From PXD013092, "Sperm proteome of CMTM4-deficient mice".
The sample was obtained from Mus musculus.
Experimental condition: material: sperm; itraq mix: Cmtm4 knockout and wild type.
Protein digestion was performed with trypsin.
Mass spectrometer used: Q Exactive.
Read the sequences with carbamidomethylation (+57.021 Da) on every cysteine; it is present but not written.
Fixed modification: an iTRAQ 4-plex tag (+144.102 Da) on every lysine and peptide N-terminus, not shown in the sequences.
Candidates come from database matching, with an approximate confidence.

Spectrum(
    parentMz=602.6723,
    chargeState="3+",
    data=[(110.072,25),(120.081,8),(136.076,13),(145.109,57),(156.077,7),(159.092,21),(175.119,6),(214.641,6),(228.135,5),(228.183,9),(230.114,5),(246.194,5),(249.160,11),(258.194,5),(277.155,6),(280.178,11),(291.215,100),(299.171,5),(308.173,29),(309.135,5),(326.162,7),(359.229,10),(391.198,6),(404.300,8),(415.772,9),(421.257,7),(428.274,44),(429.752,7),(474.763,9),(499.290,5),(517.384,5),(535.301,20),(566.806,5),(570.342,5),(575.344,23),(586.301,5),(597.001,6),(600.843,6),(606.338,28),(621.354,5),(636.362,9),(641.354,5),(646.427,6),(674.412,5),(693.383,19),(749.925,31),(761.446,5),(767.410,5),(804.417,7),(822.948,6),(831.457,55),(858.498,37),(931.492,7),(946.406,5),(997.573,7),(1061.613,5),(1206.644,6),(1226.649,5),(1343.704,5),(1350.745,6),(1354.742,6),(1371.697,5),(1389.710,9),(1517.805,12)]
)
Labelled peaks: 291.215: y1; 428.274: y2; 214.641: y2^2; 575.344: y3; 674.412: y4; 761.446: y5; 858.498: y6; 429.752: y6^2; 600.843: y8^2; 636.362: y9^2; 693.383: y10^2; 749.925: y11^2; 308.173: b1; 421.257: b2; 535.301: b3; 606.338: b4; 474.763: b6^2; 566.806: b8^2; 997.573: y7-17; 499.290: y7-17^2; 931.492: b6-17; 280.178: a1; 597.001: parent-17^3; 228.135: internal-LN; 299.171: internal-LNA; 110.072: Imm-H; 120.081: Imm-F; 136.076: Imm-Y; 159.092: Imm-W; 145.109: intact tag
Rank 1: YLNAWRPSVFHK
Confidence: very strong
Mods: only the fixed ones | Calculated mass: 1804.9980 Da | Precursor mass error: -1.6 ppm | Bonds covered: 10 of 11 | From protein: Tektin-5 (Tekt5, G5E8A8) | Organism: Mus musculus | Residues the ladder does not order: W5-R6